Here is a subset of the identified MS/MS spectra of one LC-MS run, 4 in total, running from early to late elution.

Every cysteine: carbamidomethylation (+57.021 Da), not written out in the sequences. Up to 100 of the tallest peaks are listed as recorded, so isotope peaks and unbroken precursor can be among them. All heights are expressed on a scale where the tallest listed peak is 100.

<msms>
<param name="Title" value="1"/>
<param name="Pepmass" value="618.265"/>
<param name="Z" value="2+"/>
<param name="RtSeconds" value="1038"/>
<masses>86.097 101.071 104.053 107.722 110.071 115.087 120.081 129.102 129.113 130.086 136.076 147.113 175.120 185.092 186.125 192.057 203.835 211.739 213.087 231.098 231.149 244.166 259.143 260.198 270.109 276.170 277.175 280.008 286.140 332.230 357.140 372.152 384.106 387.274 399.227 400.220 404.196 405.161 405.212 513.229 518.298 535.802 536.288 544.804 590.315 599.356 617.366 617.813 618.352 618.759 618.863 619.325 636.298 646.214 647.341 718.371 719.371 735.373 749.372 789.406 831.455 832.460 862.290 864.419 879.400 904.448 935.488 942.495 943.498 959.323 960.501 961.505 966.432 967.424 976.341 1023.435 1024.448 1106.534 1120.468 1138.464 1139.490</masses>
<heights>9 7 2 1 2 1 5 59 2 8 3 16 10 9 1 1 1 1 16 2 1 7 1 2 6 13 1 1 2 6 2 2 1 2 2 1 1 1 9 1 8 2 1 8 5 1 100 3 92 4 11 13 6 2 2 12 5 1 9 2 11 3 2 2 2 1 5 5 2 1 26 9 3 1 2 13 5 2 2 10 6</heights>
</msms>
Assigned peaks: imm. L/I = 86.097, y1-H2O = 129.102, y1-NH3 = 130.086, y1 = 147.113, a2 = 185.092, b2 = 213.087, y2 = 260.198, b3 = 270.109, b4 = 357.140, y5 = 590.315, b6 = 646.214, b8 = 862.290, y7 = 879.400, b9-NH3 = 959.323, y8 = 966.432, b9 = 976.341, y9 = 1023.435, y9 13C = 1024.448, y10-H2O = 1120.468, y10 = 1138.464
Proposed sequence: PDGSCESENIK
Reliability: near certain, 99%
Not ruled out: none in contention
Mods: only the fixed ones
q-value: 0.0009
Neutral mass: 1234.515 Da
Cleavage: one end was not made by the enzyme

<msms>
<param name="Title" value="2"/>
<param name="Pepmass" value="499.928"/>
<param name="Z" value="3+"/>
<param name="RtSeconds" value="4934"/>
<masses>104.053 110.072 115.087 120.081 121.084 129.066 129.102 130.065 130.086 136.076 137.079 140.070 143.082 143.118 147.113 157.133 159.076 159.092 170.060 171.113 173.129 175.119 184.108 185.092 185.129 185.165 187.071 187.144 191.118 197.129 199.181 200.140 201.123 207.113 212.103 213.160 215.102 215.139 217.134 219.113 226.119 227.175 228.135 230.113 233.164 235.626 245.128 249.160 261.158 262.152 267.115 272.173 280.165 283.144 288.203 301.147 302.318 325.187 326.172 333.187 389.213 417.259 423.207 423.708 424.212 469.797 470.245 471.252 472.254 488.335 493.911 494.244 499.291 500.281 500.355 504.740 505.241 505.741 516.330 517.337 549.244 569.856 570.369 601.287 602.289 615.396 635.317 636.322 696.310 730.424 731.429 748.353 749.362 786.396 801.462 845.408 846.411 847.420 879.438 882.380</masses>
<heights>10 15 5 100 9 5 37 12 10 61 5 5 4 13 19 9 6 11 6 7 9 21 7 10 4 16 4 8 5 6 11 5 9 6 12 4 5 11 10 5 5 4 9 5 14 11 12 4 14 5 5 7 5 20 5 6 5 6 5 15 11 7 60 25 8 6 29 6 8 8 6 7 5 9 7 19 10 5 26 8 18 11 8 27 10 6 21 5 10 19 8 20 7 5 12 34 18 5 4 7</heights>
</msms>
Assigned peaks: imm. F = 120.081, imm. F 13C = 121.084, y1-H2O = 129.102, y1-NH3 = 130.086, y1 = 147.113, y2 = 261.158, y4 = 389.213, b3 = 417.259, a4 = 488.335, b4 = 516.330, b4 13C = 517.337, y5 = 549.244, b5 = 615.396, y6 = 696.310, b6 = 730.424, b6 13C = 731.429, b7 = 801.462, y8 = 882.380
Proposed sequence: RLFVVDAFCGANK selected as M+1
Reliability: near certain, 99%
Not ruled out: none in contention
Mods: only the fixed ones
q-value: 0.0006
Neutral mass: 1496.762 Da (M+1 peak)

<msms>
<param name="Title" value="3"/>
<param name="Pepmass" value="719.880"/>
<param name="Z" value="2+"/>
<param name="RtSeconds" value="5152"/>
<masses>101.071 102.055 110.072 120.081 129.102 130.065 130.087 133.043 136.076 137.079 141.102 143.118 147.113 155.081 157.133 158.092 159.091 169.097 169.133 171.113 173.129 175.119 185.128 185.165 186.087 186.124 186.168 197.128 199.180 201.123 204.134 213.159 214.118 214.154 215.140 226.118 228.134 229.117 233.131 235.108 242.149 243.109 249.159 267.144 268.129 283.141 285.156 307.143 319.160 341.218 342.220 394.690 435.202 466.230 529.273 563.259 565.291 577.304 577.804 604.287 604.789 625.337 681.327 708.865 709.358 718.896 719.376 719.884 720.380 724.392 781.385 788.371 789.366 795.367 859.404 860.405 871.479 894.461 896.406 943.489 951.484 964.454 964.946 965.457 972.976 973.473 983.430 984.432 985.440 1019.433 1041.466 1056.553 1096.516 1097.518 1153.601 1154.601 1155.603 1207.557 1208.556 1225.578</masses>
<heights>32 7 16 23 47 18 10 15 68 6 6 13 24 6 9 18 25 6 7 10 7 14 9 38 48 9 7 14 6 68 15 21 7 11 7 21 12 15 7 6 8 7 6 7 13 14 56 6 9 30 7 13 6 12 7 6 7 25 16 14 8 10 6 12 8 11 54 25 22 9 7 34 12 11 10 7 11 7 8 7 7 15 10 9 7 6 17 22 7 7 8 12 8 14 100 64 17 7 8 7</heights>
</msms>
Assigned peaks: imm. Q = 101.071, imm. F = 120.081, imm. Y = 136.076, imm. Y 13C = 137.079, a2 = 158.092, y1 = 175.119, b2 = 186.087, b3-H2O = 267.144, b3-NH3 = 268.129, internal PGQ = 283.141, b3 = 285.156, y10²⁺ = 577.304, y10²⁺ 13C = 577.804, y5 = 625.337, precursor²⁺ = 719.376, precursor²⁺ 13C = 719.884, precursor²⁺ 13C2 = 720.380, y6 = 724.392, y9 = 1056.553, y10 = 1153.601, y10 13C = 1154.601, y10 13C2 = 1155.603
Proposed sequence: NAVPGQFVSLYSR selected as M+1
Reliability: near certain, 99%
Not ruled out: none in contention
Mods: none
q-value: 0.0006
Neutral mass: 1437.745 Da (M+1 peak)

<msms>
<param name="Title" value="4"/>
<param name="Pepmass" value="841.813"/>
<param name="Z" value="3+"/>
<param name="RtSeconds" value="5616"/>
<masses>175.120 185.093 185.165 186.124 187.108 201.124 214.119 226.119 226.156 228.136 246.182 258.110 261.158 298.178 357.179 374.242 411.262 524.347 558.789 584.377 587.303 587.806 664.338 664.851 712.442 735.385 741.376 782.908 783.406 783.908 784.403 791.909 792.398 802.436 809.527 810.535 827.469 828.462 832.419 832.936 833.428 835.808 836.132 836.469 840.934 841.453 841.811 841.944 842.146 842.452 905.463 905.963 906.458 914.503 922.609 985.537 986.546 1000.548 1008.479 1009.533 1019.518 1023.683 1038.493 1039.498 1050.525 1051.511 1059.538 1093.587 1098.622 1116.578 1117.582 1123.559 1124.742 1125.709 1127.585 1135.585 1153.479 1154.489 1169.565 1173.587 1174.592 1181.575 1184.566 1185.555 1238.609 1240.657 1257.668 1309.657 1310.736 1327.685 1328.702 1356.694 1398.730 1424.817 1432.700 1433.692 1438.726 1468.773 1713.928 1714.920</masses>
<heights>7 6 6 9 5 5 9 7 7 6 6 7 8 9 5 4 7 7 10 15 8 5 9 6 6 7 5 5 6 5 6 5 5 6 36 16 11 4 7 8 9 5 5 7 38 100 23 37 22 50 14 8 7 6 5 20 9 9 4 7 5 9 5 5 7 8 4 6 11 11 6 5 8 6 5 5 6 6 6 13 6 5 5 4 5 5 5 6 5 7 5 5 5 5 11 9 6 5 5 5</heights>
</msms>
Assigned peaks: y2 = 261.158, b5-H2O²⁺ = 298.178, y3 = 374.242, y5 = 584.377, b12²⁺ = 664.338, b6 = 712.442, b14-H2O²⁺ = 741.376, b15-H2O²⁺ = 791.909, b15-NH3²⁺ = 792.398, y7 = 809.527, y7 13C = 810.535, b7 = 827.469, precursor-NH3³⁺ = 835.808, b8 = 914.503, y8 = 922.609, b9 = 985.537, b9 13C = 986.546, y9 = 1023.683, b10 = 1098.622, b12-H2O = 1309.657, b12 = 1327.685, b13 = 1398.730, y13 = 1424.817, b16 = 1713.928, b16 13C = 1714.920
Proposed sequence: LREITVDSALNDATTLPKPILNK selected as M+1
Reliability: near certain, 99%
Not ruled out: none in contention
Mods: none
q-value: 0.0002
Neutral mass: 2522.417 Da (M+1 peak)

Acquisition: Proteolysis was carried out with trypsin.